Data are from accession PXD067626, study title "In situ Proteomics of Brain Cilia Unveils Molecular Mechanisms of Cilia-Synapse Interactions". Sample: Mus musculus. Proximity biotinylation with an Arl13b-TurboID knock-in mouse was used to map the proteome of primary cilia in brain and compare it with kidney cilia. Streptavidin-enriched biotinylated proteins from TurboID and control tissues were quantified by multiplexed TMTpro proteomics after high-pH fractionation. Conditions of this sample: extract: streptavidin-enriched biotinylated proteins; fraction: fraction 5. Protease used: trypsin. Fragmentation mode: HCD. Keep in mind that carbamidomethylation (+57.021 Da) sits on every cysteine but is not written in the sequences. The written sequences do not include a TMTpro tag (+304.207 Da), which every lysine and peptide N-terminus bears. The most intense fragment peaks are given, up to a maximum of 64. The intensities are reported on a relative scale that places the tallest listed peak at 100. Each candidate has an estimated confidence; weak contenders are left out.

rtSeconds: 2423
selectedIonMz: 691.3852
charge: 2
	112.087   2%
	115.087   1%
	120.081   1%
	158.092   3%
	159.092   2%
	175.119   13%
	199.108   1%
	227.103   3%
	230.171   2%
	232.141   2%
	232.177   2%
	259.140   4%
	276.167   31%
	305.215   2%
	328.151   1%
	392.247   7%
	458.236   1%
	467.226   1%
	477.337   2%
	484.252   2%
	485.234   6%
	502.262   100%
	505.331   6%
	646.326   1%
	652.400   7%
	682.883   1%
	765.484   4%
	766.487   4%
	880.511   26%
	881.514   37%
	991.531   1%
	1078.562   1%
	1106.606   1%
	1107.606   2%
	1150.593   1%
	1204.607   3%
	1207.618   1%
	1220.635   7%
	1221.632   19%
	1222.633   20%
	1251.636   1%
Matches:
  SIFLDPETR (prob. 0.99)
Modifications: only the fixed ones | Molecular formula: C56[13C]7H101N13[15N]2O19 | Theoretical neutral mass: 1380.7574 Da | Explained intensity: 66% | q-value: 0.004 | Precursor neutral mass: 1380.756 Da | Cleavage: one end was not made by the enzyme
Matched peaks:
immonium R-NH3 112.09
immonium F 120.08
y1-NH3 158.09
y1 175.12
internal-PE-CO 199.11
internal-PE 227.10
y2-NH3 259.14
y2 276.17
whole tag 305.22
internal-PET 328.15
b1 392.25
a2 477.34
y4-H2O 484.25
y4-NH3 485.23
y4 502.26
b2 505.33
b3 652.40
b4 765.48
b5 880.51
b7 1106.61